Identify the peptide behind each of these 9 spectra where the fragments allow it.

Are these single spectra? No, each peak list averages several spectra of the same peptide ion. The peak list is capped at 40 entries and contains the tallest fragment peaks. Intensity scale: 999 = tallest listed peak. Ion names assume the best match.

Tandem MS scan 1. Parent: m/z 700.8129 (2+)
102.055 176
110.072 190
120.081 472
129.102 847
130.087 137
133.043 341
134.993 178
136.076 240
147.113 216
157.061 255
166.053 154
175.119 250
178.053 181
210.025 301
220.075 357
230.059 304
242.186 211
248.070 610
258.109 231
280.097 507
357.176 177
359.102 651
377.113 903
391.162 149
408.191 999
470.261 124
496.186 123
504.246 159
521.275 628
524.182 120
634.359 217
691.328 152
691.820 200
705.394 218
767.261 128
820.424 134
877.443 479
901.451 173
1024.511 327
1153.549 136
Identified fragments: 166.05 = y1 | 280.10 = y2 | 408.19 = y3 | 521.28 = y4 | 634.36 = y5 | 705.39 = y6 | 820.42 = y7 | 877.44 = y8 | 1024.51 = y9 | 1153.55 = y10 | 248.07 = b2 | 377.11 = b3 | 524.18 = b4 | 767.26 = b7 | 391.16 = y3-NH3 | 504.25 = y4-NH3 | 230.06 = b2-H2O | 359.10 = b3-H2O | 133.04 = a1 | 220.08 = a2 | 496.19 = a4 | 242.19 = internal-IK | 357.18 = internal-GDAI | 102.06 = imm E | 120.08 = imm F
Leading candidate: C(+57.02)SEFGDAIIKNM(+15.99) [very strong, 99%]

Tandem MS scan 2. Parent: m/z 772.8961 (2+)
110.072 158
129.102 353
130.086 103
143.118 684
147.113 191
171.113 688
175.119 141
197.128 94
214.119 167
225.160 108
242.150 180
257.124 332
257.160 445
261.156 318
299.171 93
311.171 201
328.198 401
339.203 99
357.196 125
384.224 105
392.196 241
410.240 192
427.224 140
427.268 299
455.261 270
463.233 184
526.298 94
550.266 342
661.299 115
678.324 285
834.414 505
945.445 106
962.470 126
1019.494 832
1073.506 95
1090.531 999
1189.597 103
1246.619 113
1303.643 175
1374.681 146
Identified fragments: 147.11 = y1 | 261.16 = y2 | 392.20 = y3 | 463.23 = y4 | 550.27 = y5 | 678.32 = y6 | 834.41 = y8 | 962.47 = y9 | 1019.49 = y10 | 1090.53 = y11 | 1189.60 = y12 | 1246.62 = y13 | 1303.64 = y14 | 1374.68 = y15 | 171.11 = b2 | 242.15 = b3 | 299.17 = b4 | 455.26 = b6 | 526.30 = b7 | 129.10 = y1-H2O | 130.09 = y1-NH3 | 661.30 = y6-NH3 | 945.45 = y9-NH3 | 1073.51 = y11-NH3 | 143.12 = a2 | 427.27 = a6 | 214.12 = internal-GGV | 257.12 = internal-AGQ
Leading candidate: AVAGGVAGQGVQSAMNK [very strong, 99%]
Source protein: Outer membrane lipoprotein SlyB (slyB, P0A905)

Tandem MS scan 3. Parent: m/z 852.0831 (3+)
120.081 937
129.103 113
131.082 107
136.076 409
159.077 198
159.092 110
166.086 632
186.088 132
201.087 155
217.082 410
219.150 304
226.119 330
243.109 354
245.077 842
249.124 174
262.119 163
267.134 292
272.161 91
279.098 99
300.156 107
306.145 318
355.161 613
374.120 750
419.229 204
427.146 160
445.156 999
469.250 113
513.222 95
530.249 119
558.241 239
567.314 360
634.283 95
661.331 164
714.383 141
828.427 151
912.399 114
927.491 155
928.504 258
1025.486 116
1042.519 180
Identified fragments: 166.09 = y1 | 267.13 = y2 | 245.08 = b2 | 374.12 = b3 | 445.16 = b4 | 558.24 = b5 | 912.40 = b8 | 1025.49 = b9 | 249.12 = y2-H2O | 306.15 = y3-H2O | 419.23 = y4-H2O | 661.33 = y7-H2O | 427.15 = b4-H2O | 217.08 = a2 | 530.25 = a5 | 131.08 = internal-GT-CO | 159.08 = internal-GT | 186.09 = internal-GQ | 201.09 = internal-EA | 226.12 = internal-PQ | 243.11 = internal-GGQ | 262.12 = internal-FN | 272.16 = internal-IGT | 279.10 = internal-DY | 355.16 = internal-PQE | 567.31 = internal-PQELV | 714.38 = internal-PQELVF | 120.08 = imm F | 136.08 = imm Y
Leading candidate: DEEALPQELVFNVDYLGGQIGTF [strong, 90%]

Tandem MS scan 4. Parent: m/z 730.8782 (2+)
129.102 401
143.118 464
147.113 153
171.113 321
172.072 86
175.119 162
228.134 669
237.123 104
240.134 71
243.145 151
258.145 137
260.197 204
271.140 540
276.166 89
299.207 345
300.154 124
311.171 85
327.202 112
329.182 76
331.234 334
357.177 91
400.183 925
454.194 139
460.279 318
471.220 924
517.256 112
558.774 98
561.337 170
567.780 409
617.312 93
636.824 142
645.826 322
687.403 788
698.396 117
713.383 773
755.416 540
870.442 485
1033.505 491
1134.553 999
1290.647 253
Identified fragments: 175.12 = y1 | 276.17 = y2 | 561.34 = y5 | 698.40 = y6 | 755.42 = y7 | 870.44 = y8 | 1033.51 = y9 | 517.26 = y9++ | 1134.55 = y10 | 567.78 = y10++ | 617.31 = y11++ | 1290.65 = y12 | 645.83 = y12++ | 171.11 = b2 | 228.13 = b3 | 327.20 = b4 | 558.77 = y10-H2O++ | 636.82 = y12-H2O++ | 143.12 = a2 | 299.21 = a4 | 240.13 = internal-GVT-H2O | 258.15 = internal-GVT
Leading candidate: AVGVTYDGHTALTR [very strong, 99%]

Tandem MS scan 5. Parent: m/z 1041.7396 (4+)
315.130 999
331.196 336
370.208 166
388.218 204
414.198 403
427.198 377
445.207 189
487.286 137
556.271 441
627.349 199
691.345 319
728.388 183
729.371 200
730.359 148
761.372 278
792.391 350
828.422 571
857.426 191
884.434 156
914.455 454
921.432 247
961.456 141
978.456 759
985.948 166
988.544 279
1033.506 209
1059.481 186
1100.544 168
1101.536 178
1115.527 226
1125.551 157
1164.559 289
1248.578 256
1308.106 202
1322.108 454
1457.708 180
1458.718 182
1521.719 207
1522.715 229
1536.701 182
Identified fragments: 331.20 = y3 | 388.22 = y4 | 487.29 = y5 | 691.35 = y7 | 792.39 = y8 | 921.43 = y9 | 978.46 = y10 | 1164.56 = y12 | 1521.72 = y15 | 761.37 = y15++ | 1115.53 = y20++ | 315.13 = b3 | 414.20 = b4 | 884.43 = b8 | 1248.58 = b21++ | 1322.11 = b22++ | 370.21 = y4-H2O | 627.35 = y7-CH4SO | 728.39 = y8-CH4SO | 857.43 = y9-CH4SO | 914.46 = y10-CH4SO | 1100.54 = y12-CH4SO | 1457.71 = y15-CH4SO | 729.37 = y15-CH4SO++ | 445.21 = internal-PPYS | 1101.54 = y12-CH4SO M+1 | 1458.72 = y15-CH4SO M+1 | 1522.72 = y15 M+1
Leading candidate: DAQVLDELMGERTDTFLFHYNFPPYSVGETGM(+15.99)VGSPK [strong, 90%]
Source protein: Polyribonucleotide nucleotidyltransferase (pnp, P05055)

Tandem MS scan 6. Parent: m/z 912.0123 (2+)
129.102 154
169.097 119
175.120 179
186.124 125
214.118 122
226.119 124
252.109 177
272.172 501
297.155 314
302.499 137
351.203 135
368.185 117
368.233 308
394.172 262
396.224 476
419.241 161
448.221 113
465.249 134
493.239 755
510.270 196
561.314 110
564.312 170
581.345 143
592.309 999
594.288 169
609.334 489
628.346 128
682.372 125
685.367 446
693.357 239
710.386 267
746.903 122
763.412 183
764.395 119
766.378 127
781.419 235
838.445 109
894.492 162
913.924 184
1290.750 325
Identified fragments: 1290.75 = y12 | 169.10 = b2 | 419.24 = b4 | 838.45 = b8 | 561.31 = b11++ | 682.37 = b13++ | 746.90 = b14++ | 129.10 = y1-H2O | 685.37 = y6-NH3 | 609.33 = b12-NH3++
Leading candidate: APLHNPAHLIGIEEALK [strong, 90%]
Source protein: Acetate kinase (ackA, P0A6A3)

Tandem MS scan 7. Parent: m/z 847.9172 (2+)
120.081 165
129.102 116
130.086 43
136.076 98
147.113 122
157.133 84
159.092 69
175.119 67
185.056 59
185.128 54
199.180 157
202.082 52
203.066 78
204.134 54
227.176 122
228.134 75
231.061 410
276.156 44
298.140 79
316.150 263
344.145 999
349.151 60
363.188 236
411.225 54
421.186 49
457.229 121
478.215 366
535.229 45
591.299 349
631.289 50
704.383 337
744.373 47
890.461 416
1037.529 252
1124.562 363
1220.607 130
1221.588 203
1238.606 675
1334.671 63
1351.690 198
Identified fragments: 147.11 = y1 | 276.16 = y2 | 363.19 = y3 | 478.22 = y4 | 591.30 = y5 | 704.38 = y6 | 890.46 = y7 | 1037.53 = y8 | 1124.56 = y9 | 1238.61 = y10 | 1351.69 = y11 | 231.06 = b2 | 344.15 = b3 | 457.23 = b4 | 129.10 = y1-H2O | 130.09 = y1-NH3 | 1221.59 = y10-NH3 | 1334.67 = y11-NH3 | 203.07 = a2 | 316.15 = a3 | 199.18 = internal-LL-CO | 202.08 = internal-NS | 227.18 = internal-LL | 228.13 = internal-LN | 349.15 = internal-NSF | 421.19 = internal-SFW | 535.23 = internal-NSFW | 120.08 = imm F | 159.09 = imm W
Leading candidate: DDLLNSFWLLDSEK [very strong, 99%]
Source protein: Autonomous glycyl radical cofactor (grcA, P68066)

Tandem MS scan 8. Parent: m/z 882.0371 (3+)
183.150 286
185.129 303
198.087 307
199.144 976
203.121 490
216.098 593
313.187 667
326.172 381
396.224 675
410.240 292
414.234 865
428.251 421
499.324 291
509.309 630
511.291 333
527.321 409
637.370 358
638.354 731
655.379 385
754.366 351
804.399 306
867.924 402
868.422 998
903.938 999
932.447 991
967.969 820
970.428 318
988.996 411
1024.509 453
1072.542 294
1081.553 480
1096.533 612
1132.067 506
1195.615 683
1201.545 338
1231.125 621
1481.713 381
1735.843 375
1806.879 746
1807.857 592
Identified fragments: 970.43 = y8
Leading candidate: AYEN(+0.98)SFSGNQDVMVMSPDSDFFR [very weak, 30%] or AYENSFSGN(+0.98)QDVMVMSPDSDFFR [very weak, 30%]
Localization is not certain.

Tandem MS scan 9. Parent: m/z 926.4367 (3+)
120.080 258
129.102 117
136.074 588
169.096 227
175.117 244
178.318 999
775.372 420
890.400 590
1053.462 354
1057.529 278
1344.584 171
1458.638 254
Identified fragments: 175.12 = y1 | 775.37 = y6 | 890.40 = y7 | 1053.46 = y8 | 1344.58 = y11 | 1458.64 = y12 | 169.10 = b2 | 1057.53 = b10 | 120.08 = imm F | 136.07 = imm Y
Leading candidate: APVSVQNFVN(+0.98)YVNSGFYN(+0.98)NTTFHR [weak, 45%] or APVSVQN(+0.98)FVNYVNSGFYN(+0.98)NTTFHR [very weak, 35%]
Localization is not certain.

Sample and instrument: Sample from Escherichia coli. The data were collected using HCD fragmentation.